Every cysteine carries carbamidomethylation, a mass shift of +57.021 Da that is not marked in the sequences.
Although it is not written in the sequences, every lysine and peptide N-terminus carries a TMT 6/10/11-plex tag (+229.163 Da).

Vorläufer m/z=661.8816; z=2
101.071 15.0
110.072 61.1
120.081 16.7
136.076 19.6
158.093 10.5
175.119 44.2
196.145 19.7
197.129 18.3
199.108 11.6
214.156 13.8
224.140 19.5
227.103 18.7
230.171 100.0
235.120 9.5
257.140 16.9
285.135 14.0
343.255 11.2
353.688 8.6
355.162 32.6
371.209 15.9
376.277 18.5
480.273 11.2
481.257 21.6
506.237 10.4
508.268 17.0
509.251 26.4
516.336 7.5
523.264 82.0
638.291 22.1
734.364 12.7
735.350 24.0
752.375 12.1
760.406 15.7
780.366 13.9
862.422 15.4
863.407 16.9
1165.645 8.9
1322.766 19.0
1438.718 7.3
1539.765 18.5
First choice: LMAECLK
P(correct): 0.90
Alternatives: nothing close
Modified residues: only the fixed ones
Formula: C52[13C]8H105N11[15N]2O15S2
Theoretical neutral mass: 1321.7504 Da
Matched intensity: 17%
Cleavages seen: 2 of 6
Source protein: Serine/threonine-protein kinase B-raf (BRAF, P15056)
Precursor neutral mass: 1321.749 Da
Order not fixed by the main ion series: M2-L6
Fragment ions:
376.28 y1+
343.26 b1+
1322.77 precursor+
230.17 intact tag

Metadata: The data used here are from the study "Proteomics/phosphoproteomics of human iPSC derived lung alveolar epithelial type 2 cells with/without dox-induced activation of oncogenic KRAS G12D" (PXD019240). Species: Homo sapiens. Recorded for this sample: strain: iPSC line with NKX2-1 GFP and SFTPC tdTomato reporters; material: iPSC-derived alveolar epithelial type 2 cells; genotype: doxycycline-inducible KRAS G12D in AAVS1; extract: whole proteome; tmt mix: doxycycline vs vehicle. Protease used: trypsin. The mass spectrometer was Q Exactive HF-X. Processing: isotope clusters collapsed and converted to charge 1; other peaks left as measured.